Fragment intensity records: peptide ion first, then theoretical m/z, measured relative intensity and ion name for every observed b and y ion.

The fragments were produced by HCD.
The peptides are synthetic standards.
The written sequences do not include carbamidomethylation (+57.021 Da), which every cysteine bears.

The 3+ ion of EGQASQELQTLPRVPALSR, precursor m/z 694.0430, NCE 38
(175.119,730) [y1]
(187.071,221) [b2]
(272.166,73) [y5 2+]
(315.130,239) [b3]
(448.277,160) [y8 2+]
(504.819,158) [y9 2+]
(543.325,224) [y5]
(555.343,162) [y10 2+]
(619.372,301) [y11 2+]
(675.914,375) [y12 2+]
(740.436,462) [y13 2+]
(804.465,427) [y14 2+]
(847.981,999) [y15 2+]
(883.500,750) [y16 2+]
(947.529,118) [y17 2+]

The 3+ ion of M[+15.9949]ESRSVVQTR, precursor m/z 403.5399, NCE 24
(175.119,82) [y1]
(252.150,127) [y4 2+]
(260.613,19) [b4 2+]
(276.167,237) [y2]
(277.085,57) [b2]
(304.129,51) [b5 2+]
(353.663,110) [b6 2+]
(403.197,225) [b7 2+]
(404.225,999) [y3]
(423.251,23) [y7 2+]
(466.767,918) [y8 2+]
(503.294,605) [y4]
(531.289,695) [y9 2+]
(602.362,21) [y5]
(607.250,24) [b5]
(689.394,33) [y6]
(706.319,192) [b6]

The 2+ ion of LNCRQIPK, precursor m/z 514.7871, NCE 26
(147.113,51) [y1]
(228.134,30) [b2]
(244.166,917) [y2]
(336.666,52) [b5 2+]
(357.250,20) [y3]
(388.165,5) [b3]
(393.208,36) [b6 2+]
(401.224,26) [y6 2+]
(441.734,54) [b7 2+]
(458.245,112) [y7 2+]
(544.266,22) [b4]
(641.409,11) [y5]
(672.325,112) [b5]
(785.409,999) [b6]
(801.440,59) [y6]
(915.483,26) [y7]

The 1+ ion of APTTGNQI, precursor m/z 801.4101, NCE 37
(169.097,999) [b2]
(260.160,294) [y2]
(270.145,646) [b3]
(371.193,253) [b4]
(374.203,170) [y3]
(428.214,152) [b5]
(532.273,123) [y5]
(542.257,511) [b6]
(670.315,205) [b7]
(730.373,256) [y7]

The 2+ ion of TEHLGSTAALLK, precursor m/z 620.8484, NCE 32
(147.113,493) [y1]
(231.098,63) [b2]
(260.197,228) [y2]
(368.156,698) [b3]
(373.281,89) [y3]
(444.318,58) [y4]
(481.241,195) [b4]
(491.254,40) [b10 2+]
(505.803,999) [y10 2+]
(538.262,92) [b5]
(760.456,672) [y8]
(797.379,94) [b8]
(868.416,270) [b9]
(873.540,310) [y9]
(981.500,149) [b10]

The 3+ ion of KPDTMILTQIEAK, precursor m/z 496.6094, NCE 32
(147.113,170) [y1]
(218.150,341) [y2]
(226.155,72) [b2]
(287.139,22) [b5 2+]
(294.671,12) [y5 2+]
(341.182,43) [b3]
(343.681,12) [b6 2+]
(345.195,69) [y6 2+]
(347.193,203) [y3]
(400.223,6) [b7 2+]
(401.737,12) [y7 2+]
(442.230,195) [b4]
(450.747,46) [b8 2+]
(460.277,362) [y4]
(571.318,194) [b10 2+]
(573.270,815) [b5]
(588.335,263) [y5]
(671.358,80) [b12 2+]
(686.354,999) [b6]
(689.383,777) [y6]
(799.438,202) [b7]
(802.467,249) [y7]
(900.486,16) [b8]
(915.551,25) [y8]
(1028.544,36) [b9]